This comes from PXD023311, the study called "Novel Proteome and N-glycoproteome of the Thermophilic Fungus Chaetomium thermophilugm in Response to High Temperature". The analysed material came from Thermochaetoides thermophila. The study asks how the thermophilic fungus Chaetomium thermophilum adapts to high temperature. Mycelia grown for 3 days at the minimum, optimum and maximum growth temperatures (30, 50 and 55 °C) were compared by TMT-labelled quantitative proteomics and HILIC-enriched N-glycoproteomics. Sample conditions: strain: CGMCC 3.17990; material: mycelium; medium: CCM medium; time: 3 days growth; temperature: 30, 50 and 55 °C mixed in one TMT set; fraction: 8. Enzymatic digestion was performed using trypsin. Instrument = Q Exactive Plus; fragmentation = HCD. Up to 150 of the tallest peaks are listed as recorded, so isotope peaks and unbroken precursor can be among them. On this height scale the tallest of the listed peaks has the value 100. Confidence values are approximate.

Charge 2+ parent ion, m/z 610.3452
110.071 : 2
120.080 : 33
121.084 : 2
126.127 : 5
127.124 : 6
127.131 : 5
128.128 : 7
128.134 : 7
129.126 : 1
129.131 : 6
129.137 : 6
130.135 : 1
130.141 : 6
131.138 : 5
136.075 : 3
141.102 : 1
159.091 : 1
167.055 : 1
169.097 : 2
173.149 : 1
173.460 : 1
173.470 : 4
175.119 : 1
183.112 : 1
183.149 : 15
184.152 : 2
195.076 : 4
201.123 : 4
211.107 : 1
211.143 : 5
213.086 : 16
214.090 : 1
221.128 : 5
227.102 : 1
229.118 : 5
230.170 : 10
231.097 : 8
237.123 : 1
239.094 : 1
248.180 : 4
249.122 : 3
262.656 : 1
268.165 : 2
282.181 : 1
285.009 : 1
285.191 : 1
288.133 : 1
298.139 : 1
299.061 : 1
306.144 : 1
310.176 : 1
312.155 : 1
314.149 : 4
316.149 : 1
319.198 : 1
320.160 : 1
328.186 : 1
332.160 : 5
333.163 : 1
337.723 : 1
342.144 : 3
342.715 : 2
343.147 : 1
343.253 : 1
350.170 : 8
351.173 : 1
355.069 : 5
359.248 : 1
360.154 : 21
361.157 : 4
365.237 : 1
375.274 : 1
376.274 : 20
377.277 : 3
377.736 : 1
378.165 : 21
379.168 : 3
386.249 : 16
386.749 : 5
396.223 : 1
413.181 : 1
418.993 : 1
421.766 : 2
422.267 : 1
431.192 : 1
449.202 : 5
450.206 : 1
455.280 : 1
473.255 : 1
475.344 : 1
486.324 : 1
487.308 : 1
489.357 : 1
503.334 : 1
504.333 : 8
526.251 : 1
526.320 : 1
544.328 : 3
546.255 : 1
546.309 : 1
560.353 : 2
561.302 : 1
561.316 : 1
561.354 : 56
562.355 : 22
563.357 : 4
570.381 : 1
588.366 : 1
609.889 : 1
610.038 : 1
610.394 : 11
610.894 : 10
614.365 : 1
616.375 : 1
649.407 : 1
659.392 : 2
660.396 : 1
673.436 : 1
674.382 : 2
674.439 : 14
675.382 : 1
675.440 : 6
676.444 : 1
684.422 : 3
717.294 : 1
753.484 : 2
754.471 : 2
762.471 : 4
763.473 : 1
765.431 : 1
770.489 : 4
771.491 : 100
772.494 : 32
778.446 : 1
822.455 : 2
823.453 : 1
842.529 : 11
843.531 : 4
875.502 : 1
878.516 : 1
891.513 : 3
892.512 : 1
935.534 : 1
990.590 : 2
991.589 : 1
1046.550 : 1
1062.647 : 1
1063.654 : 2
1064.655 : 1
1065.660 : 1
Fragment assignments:
imm. F 120.080
imm. F 13C 121.084
tag reporter 126.127
tag reporter 127.124
tag reporter 127.131
tag reporter 128.128
tag reporter 128.134
tag reporter 129.126
tag reporter 129.131
tag reporter 129.137
tag reporter 130.135
tag reporter 130.141
tag reporter 131.138
AP-CO internal 141.102
AP internal 169.097
PI-CO internal 183.149
PI-CO internal 13C 184.152
PI internal 211.143
b2-H2O 213.086
b2-H2O 13C 214.090
TF-CO internal 221.128
whole tag 230.170
b2 231.097
TF internal 249.122
PIG internal 268.165
API internal 282.181
TFA internal 320.160
y4++ 337.723
a3 350.170
a3 13C 351.173
y1-NH3 359.248
b3-H2O 360.154
b3-H2O 13C 361.157
y1 376.274
y1 13C 377.277
y5-NH3++ 377.736
b3 378.165
b3 13C 379.168
y5++ 386.249
y5++ 13C 386.749
PIGQ internal 396.223
y6++ 421.766
y6++ 13C 422.267
b4-H2O 431.192
b4 449.202
b4 13C 450.206
y2-H2O 486.324
y2-NH3 487.308
y2 504.333
y3-NH3 544.328
b5 546.255
y3 561.354
y3 13C 562.355
y3 13C2 563.357
y4 674.439
y4 13C 675.440
y4 13C2 676.444
y5-NH3 754.471
y5 771.491
y5 13C 772.494
y6 842.529
y6 13C 843.531
Best candidate: (ac)-STFAPIGQK(tmt) (99%)
PTMs: acetylation on the N-terminus and a TMT 6/10/11-plex tag on K9
Molecular formula: C53[13C]4H91N12[15N]O16
Theoretical neutral mass: 1218.6811 Da
Precursor mass error: -4.3 ppm
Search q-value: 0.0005
Organism: Chaetomium thermophilum
Measured neutral mass: 1218.676 Da